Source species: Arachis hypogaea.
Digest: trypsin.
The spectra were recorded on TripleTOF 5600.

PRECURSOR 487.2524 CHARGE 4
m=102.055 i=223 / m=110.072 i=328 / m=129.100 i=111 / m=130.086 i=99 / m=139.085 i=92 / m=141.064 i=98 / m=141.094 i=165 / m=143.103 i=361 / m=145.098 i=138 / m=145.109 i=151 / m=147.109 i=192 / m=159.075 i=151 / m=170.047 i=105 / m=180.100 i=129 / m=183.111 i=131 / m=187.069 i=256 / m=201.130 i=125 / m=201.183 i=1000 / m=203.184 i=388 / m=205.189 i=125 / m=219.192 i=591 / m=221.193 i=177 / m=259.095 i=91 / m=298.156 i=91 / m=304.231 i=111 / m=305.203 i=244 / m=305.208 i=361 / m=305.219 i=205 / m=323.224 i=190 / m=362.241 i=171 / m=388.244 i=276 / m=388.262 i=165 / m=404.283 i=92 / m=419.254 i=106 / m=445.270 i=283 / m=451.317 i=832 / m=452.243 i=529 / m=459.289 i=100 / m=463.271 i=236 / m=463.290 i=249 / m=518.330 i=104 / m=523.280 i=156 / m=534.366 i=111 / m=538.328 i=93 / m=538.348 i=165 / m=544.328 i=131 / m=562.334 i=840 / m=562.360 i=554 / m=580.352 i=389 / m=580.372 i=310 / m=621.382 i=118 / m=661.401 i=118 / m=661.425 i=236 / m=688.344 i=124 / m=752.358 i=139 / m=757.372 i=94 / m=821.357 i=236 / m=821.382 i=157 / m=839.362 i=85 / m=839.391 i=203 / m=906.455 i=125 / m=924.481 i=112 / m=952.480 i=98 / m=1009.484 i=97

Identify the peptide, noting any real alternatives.
[+304.2054]-M[+15.9949]ANDSIGEEVEK[+304.2054] - 99%

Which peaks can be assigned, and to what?
102.06 → immonium E
451.32 → y1
452.24 → b1
523.28 → b2
562.36 → y2-H2O
580.35 → y2
661.43 → y3-H2O
752.36 → b4
821.38 → b5-H2O
839.39 → b5
952.48 → b6
1009.48 → b7

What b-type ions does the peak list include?
b1, b2, b4, b5, b6 and b7.